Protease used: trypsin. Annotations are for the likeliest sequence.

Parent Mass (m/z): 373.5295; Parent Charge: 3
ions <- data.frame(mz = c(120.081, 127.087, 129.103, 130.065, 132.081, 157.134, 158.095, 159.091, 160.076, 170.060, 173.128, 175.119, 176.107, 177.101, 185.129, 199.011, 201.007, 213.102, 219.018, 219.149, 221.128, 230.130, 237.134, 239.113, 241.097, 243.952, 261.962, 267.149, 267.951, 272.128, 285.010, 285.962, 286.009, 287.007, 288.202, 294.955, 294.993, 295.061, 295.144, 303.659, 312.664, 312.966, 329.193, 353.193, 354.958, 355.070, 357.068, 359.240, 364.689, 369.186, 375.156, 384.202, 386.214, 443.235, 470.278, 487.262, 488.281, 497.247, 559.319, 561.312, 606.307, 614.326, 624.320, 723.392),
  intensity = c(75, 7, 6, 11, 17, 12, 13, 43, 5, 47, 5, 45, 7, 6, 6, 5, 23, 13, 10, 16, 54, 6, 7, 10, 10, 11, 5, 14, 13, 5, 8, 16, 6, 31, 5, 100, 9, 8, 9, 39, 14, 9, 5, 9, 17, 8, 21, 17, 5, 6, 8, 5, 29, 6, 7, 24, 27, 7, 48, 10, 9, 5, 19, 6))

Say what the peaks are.
175.119	y1 +R
386.214	y3 +PN
487.262	y4 +T
624.320	y5 +H
312.664	y5(2+)
723.392	y6 +V
158.095	y1-NH3
369.186	y3-NH3
606.307	y5-H2O
303.659	y5-H2O(2+)
353.193	y6-H2O(2+)
221.128	a2
384.202	FVH internal
120.081	F immonium

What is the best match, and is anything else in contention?
TFFVHTPNR, confident

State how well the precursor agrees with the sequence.
Calculated m/z 373.5296 implies an error of -0.2 ppm.

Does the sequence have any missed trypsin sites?
The peptide contains none.

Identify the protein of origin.
non-specific serine/threonine protein kinase (PTSG_03674, F2U695, Salpingoeca rosetta), residues 478 to 486.

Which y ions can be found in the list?
y1, y3, y4, y5 and y6.